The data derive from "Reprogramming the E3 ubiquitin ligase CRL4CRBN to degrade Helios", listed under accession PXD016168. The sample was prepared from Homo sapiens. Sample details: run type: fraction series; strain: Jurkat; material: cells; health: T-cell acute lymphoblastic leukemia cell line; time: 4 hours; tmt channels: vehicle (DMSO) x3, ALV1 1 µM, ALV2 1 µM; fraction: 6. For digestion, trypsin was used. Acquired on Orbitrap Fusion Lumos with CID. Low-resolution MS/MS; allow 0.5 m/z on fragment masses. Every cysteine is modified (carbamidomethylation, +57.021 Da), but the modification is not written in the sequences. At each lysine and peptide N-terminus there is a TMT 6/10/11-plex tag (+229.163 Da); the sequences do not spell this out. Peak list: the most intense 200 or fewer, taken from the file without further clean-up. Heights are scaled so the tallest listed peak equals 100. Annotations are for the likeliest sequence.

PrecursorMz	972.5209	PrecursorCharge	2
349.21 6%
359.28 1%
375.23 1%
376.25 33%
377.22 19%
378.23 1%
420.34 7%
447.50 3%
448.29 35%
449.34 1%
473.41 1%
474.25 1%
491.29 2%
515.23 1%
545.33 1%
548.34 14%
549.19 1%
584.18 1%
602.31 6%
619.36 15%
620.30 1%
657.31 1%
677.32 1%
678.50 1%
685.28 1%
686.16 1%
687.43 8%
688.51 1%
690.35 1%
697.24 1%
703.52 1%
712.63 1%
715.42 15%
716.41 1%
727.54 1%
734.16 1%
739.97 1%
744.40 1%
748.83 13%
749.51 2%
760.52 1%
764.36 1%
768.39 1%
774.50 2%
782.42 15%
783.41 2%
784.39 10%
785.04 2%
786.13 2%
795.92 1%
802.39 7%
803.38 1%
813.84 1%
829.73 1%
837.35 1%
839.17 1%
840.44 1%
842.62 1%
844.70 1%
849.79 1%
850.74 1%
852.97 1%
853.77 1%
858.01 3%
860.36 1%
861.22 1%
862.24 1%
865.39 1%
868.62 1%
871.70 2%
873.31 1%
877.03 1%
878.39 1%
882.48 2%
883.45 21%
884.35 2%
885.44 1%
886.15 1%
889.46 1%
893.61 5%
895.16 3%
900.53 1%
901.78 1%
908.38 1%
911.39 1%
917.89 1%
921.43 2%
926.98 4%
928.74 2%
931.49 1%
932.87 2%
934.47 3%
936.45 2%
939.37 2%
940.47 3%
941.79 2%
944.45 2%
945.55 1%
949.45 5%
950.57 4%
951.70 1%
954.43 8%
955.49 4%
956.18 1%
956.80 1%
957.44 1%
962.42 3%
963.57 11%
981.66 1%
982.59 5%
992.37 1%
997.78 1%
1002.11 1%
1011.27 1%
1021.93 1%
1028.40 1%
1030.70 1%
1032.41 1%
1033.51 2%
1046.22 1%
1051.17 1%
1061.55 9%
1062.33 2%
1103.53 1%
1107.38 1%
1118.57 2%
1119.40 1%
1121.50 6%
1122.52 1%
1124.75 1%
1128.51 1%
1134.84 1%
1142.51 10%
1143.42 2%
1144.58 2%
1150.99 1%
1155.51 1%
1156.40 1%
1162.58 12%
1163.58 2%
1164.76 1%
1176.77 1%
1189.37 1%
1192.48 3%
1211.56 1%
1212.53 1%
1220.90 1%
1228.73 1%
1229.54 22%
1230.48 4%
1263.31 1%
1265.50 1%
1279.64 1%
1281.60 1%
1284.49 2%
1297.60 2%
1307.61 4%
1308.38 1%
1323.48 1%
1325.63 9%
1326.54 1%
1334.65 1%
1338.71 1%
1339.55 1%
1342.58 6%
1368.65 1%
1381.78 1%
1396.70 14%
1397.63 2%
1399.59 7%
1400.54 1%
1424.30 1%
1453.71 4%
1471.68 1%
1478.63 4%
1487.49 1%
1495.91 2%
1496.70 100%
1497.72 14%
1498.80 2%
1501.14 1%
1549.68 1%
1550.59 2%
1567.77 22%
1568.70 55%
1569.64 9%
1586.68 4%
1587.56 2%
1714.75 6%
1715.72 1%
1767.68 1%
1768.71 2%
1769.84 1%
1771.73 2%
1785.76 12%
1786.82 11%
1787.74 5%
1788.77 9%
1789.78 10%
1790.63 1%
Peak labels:
376.25 y1
548.34 y3
619.36 y4
782.42 y5
883.45 y6
982.59 y7
1142.51 y8
1229.54 y9
1342.58 y10
1399.59 y11
1496.70 y12
748.83 y12^2
1567.77 y13
377.22 b1
448.29 b2
715.42 b5
802.39 b6
962.42 b7
1061.55 b8
1162.58 b9
1325.63 b10
1396.70 b11
1453.71 b12
1568.70 b13
1478.63 y12-18
784.39 b6-18
1144.58 b9-18
1307.61 b10-18
349.21 a1
420.34 a2
687.43 a5
934.47 a7
963.57 precursor-18^2
378.23 b1 isotope
449.34 b2 isotope
549.19 y3 isotope
620.30 y4 isotope
716.41 b5 isotope
783.41 y5 isotope
803.38 b6 isotope
884.35 y6 isotope
1143.42 y8 isotope
1163.58 b9 isotope
1230.48 y9 isotope
1326.54 b10 isotope
1397.63 b11 isotope
1400.54 y11 isotope
1497.72 y12 isotope
1569.64 b13 isotope
Match: FAPGLSCVTYAGDK
Reliability: 99%
PTMs: only the fixed ones | Elemental formula: C82[13C]8H140N18[15N]2O25S | Bonds covered: 13 of 13 | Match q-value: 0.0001 | Observed mass: 1943.027 Da | Order taken from the database: none